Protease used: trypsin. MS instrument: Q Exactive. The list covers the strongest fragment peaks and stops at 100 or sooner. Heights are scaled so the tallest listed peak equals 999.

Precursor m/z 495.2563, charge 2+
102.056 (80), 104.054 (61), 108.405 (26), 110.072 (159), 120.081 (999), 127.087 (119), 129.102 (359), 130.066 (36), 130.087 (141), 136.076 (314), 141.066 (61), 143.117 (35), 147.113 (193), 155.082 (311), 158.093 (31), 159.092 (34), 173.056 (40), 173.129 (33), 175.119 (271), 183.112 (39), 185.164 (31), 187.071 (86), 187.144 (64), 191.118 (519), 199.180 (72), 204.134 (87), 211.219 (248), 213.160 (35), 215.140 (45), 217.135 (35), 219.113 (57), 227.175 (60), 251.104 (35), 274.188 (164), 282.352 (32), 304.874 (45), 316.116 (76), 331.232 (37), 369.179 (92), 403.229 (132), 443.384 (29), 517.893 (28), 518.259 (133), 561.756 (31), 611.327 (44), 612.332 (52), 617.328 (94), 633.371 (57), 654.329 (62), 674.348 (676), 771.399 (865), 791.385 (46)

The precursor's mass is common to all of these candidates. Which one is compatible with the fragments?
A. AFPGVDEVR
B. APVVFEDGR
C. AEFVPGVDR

A
Matched b and y ions per candidate: 8 for A, 1 for B and 1 for C.

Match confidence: very strong, 99%
Explained peaks: 175.119: y1; 274.188: y2; 403.229: y3; 518.259: y4; 617.328: y5; 674.348: y6; 771.399: y7; 219.113: b2; 158.093: y1-NH3; 191.118: a2; 127.087: internal-PG-CO; 155.082: internal-PG; 369.179: internal-PGVD; 102.056: Imm-E; 120.081: Imm-F